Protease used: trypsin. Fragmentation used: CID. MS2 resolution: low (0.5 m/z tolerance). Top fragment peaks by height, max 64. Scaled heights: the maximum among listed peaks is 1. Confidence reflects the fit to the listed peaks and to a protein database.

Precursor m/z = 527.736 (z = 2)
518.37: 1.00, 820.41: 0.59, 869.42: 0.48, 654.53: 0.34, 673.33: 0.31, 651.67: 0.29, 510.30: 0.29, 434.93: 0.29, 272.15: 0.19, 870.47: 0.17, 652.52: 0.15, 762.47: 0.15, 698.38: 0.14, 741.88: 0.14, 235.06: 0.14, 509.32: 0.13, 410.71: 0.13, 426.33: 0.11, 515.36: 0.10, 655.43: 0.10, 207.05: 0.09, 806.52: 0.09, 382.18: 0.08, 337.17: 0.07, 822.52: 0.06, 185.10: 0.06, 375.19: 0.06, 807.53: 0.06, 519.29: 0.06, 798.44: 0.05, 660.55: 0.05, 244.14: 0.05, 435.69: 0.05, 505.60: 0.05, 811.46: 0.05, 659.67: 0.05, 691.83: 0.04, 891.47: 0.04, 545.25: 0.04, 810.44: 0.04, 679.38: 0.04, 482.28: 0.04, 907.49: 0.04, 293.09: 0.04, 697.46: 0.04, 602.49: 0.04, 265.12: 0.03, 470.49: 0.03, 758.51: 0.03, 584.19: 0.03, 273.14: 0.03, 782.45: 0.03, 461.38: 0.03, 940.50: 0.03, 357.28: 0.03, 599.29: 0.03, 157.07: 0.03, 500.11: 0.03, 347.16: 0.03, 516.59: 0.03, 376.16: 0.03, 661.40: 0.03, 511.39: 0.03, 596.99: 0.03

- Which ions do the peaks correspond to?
  y3 347.16, y4 510.30, y5 673.33, y5++ 337.17, y6 820.41, y6++ 410.71, y7 891.47, b2 235.06, b3 382.18, b4 545.25, y1-H2O 157.07, a2 207.05, precursor-H2O++ 518.37, y4 M+1 511.39

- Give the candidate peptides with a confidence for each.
  YAFYYDGR (prob. 99%)